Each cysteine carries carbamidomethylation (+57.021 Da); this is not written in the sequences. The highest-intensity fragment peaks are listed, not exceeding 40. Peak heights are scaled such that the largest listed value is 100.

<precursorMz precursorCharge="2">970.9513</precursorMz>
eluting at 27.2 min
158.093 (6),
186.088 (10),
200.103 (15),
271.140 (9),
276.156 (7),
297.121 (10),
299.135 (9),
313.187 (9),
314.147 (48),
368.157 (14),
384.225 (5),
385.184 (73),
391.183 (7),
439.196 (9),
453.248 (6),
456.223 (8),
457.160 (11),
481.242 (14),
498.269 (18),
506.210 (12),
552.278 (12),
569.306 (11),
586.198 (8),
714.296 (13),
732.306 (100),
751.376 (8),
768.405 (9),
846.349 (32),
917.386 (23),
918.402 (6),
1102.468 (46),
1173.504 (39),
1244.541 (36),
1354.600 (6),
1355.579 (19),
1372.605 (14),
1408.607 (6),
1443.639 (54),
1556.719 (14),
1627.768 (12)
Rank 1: NAQAIAQAAGQANPEDDEK [0.99]
PTMs: none | Formula: C78H125N25O33 | Calculated monoisotopic mass: 1939.8872 Da | Error: +0.5 ppm | Cleavages seen: 14 of 18 | Neutral mass: 1939.888 Da
Ion assignments:
276.156 → y2
391.183 → y3
506.210 → y4
732.306 → y6
846.349 → y7
917.386 → y8
1102.468 → y10
1173.504 → y11
1244.541 → y12
1372.605 → y13
1443.639 → y14
1556.719 → y15
1627.768 → y16
186.088 → b2
314.147 → b3
385.184 → b4
498.269 → b5
569.306 → b6
768.405 → b8
714.296 → y6-H2O
1354.600 → y13-H2O
1355.579 → y13-NH3
297.121 → b3-NH3
368.157 → b4-NH3
481.242 → b5-NH3
552.278 → b6-NH3
751.376 → b8-NH3
158.093 → a2
200.103 → internal AQ
271.140 → internal AQA
313.187 → internal QAI
384.225 → internal AQAI
457.160 → internal PEDD
586.198 → internal PEDDE

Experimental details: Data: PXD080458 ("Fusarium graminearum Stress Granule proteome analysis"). The sample is from Fusarium graminearum. The study characterises heat shock-induced stress granule-like structures in the wheat pathogen Fusarium graminearum, using purification followed by RNA-seq and proteomics. Proteins in the stress granule-enriched fraction were compared with whole-cell lysate under heat shock to find putative stress granule components, such as the mRNA export factor FgYra1. Conditions of this sample: extract: stress granule-enriched fraction. Proteins were digested with trypsin. Instrument of acquisition: Q Exactive.